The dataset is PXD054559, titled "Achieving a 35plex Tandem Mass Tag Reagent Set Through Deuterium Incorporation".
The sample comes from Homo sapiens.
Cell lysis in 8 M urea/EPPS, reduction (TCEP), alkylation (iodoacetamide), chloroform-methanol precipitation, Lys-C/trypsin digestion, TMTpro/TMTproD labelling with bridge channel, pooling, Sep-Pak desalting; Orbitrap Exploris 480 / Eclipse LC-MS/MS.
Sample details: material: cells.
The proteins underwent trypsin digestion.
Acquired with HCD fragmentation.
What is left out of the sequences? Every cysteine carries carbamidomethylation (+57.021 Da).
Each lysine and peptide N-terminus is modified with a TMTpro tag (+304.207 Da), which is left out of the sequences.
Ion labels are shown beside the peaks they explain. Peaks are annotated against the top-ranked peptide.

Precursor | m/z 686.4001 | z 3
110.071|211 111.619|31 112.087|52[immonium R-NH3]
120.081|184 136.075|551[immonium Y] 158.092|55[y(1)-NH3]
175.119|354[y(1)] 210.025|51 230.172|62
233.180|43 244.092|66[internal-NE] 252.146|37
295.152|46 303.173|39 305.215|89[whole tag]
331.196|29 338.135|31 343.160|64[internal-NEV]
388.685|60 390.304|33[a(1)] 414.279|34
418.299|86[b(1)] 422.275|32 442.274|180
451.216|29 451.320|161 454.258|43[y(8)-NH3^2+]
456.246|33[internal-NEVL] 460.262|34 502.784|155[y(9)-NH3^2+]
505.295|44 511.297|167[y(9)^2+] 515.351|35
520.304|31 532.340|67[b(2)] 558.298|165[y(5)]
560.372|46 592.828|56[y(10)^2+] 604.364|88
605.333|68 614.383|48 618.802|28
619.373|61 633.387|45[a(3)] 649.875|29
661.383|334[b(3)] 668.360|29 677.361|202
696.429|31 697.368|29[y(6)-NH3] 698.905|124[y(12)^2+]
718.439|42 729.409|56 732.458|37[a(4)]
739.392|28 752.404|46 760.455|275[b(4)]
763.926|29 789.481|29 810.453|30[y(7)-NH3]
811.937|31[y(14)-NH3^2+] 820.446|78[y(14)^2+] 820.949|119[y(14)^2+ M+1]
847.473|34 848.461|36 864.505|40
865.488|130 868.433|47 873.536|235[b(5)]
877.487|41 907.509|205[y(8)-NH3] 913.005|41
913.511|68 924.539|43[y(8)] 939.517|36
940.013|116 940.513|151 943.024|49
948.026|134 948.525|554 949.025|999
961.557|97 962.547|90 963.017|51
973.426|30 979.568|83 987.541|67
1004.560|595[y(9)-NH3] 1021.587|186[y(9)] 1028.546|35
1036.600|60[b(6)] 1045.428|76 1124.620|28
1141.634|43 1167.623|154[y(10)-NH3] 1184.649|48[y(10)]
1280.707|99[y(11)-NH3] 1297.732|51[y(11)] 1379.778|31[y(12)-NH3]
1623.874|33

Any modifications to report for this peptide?
None to report.

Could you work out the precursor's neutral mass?
That works out to 2056.178 Da: (m/z − 1.00728) × 3.

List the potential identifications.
{"LNEVLYPPLRPSQAR": "99%"}

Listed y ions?
y1, y5, y8, y9, y10, y11, y12 and y14.